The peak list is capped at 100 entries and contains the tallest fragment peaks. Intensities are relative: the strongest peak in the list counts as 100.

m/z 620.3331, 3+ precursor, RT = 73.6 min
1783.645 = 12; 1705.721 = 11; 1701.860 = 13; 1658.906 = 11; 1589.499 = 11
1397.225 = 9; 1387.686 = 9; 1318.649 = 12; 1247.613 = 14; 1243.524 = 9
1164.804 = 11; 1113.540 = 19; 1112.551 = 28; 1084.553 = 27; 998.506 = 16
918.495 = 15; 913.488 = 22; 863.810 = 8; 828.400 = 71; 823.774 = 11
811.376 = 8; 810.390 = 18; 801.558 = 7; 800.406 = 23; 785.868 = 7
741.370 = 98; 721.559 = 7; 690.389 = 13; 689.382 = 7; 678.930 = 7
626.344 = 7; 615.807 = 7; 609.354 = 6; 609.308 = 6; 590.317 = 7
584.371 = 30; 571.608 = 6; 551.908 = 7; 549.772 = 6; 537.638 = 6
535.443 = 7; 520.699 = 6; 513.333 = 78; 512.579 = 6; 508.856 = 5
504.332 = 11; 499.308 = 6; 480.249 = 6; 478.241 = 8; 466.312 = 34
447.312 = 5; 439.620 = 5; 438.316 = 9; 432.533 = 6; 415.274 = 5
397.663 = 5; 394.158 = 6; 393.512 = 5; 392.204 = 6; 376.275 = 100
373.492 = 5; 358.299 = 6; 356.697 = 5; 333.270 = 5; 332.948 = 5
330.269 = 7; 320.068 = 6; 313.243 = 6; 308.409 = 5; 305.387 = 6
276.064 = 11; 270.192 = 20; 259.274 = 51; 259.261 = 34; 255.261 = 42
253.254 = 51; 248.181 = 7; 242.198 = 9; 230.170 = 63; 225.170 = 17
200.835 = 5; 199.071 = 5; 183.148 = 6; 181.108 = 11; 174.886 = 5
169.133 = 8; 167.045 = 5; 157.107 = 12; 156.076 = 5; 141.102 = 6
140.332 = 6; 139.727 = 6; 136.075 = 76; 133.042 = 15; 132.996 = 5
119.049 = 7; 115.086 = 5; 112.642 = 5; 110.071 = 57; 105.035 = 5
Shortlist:
1. RIPVC(+57.02)DSIGNYAHK(+229.16) [high, 99%]
Chemical formula: C78[13C]4H132N23[15N]O23S | Precursor error: +2.8 ppm | Intensity explained: 52% | Backbone bonds with an ion: 11 of 13 | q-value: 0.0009 | Precursor neutral mass: 1857.977 Da | Order not fixed by the main ion series: R1-I2, P3-V4
Peak identities:
m/z 110.071: Imm-H
m/z 133.042: Imm-C(cam)
m/z 136.075: Imm-Y
m/z 230.170: tag ion
m/z 242.198: a2
m/z 270.192: b2
m/z 276.064: int(C(+57.02)D)
m/z 376.275: y1
m/z 438.316: a4
m/z 466.312: b4
m/z 513.333: y2
m/z 584.371: y3
m/z 626.344: b5
m/z 741.370: b6
m/z 800.406: a7
m/z 810.390: b7-H2O
m/z 811.376: b7-NH3
m/z 828.400: b7
m/z 918.495: y6
m/z 998.506: b9
m/z 1084.553: a10
m/z 1112.551: b10

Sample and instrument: Organism: Mytilus galloprovincialis. Hemolymph pools centrifuged into hemocytes and serum; urea/thiourea/CHAPS lysis, acetone precipitation, TCEP/IAA, trypsin digestion; TMT-10plex labelling (5 control, 5 infected), high-pH reversed-phase fractionation into 8 fractions; nanoLC-MS/MS on LTQ-Orbitrap Elite. The digestion used trypsin. The instrument was LTQ Orbitrap Elite.